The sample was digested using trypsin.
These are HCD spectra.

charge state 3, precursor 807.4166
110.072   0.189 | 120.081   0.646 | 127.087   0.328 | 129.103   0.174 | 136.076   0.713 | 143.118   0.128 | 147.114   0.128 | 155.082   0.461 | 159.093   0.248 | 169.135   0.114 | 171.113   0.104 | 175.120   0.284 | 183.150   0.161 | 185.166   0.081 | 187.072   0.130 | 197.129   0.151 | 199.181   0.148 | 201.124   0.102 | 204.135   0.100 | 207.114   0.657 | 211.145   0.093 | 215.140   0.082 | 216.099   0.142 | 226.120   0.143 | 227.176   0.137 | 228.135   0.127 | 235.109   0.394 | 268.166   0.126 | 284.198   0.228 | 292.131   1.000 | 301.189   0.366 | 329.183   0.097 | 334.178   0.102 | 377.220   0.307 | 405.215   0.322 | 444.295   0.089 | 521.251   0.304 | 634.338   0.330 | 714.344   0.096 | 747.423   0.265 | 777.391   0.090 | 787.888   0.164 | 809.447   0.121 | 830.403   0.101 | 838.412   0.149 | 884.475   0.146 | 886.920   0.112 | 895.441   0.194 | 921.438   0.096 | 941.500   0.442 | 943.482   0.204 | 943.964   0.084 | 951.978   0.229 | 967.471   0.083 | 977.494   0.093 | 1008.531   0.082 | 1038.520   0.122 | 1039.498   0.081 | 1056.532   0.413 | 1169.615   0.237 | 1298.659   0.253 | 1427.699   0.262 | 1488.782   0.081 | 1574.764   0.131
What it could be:
#1 AYGLILNTFEELDGHLLSQMR - 0.99
Mods: none | Calculated monoisotopic mass: 2419.2206 Da | Precursor error: +3.1 ppm | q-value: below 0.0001
Peak annotations:
110.072   0.189 Imm-H | 120.081   0.646 Imm-F | 127.087   0.328 ? | 129.103   0.174 ? | 136.076   0.713 Imm-Y | 143.118   0.128 int. GL-CO | 147.114   0.128 ? | 155.082   0.461 ? | 159.093   0.248 ? | 169.135   0.114 ? | 171.113   0.104 int. GL | 175.120   0.284 y_1 | 183.150   0.161 ? | 185.166   0.081 ? | 187.072   0.130 ? | 197.129   0.151 ? | 199.181   0.148 int. LI-CO | 201.124   0.102 int. LS | 204.135   0.100 ? | 207.114   0.657 a_2 | 211.145   0.093 ? | 215.140   0.082 ? | 216.099   0.142 int. NT | 226.120   0.143 ? | 227.176   0.137 int. LI | 228.135   0.127 int. LN | 235.109   0.394 b_2 | 268.166   0.126 ? | 284.198   0.228 int. GLI | 292.131   1.000 b_3 | 301.189   0.366 ? | 329.183   0.097 int. LNT | 334.178   0.102 int. YGL | 377.220   0.307 a_4 | 405.215   0.322 b_4 | 444.295   0.089 ? | 521.251   0.304 y_4 | 634.338   0.330 y_5 | 714.344   0.096 ? | 747.423   0.265 y_6 | 777.391   0.090 ? | 787.888   0.164 y_13²⁺ | 809.447   0.121 ? | 830.403   0.101 ? | 838.412   0.149 y_14²⁺ | 884.475   0.146 y_7 | 886.920   0.112 y_15-NH3²⁺ | 895.441   0.194 y_15²⁺ | 921.438   0.096 ? | 941.500   0.442 y_8 | 943.482   0.204 ? | 943.964   0.084 ? | 951.978   0.229 y_16²⁺ | 967.471   0.083 ? | 977.494   0.093 ? | 1008.531   0.082 ? | 1038.520   0.122 y_9-H2O | 1039.498   0.081 y_9-NH3 | 1056.532   0.413 y_9 | 1169.615   0.237 y_10 | 1298.659   0.253 y_11 | 1427.699   0.262 y_12 | 1488.782   0.081 ? | 1574.764   0.131 y_13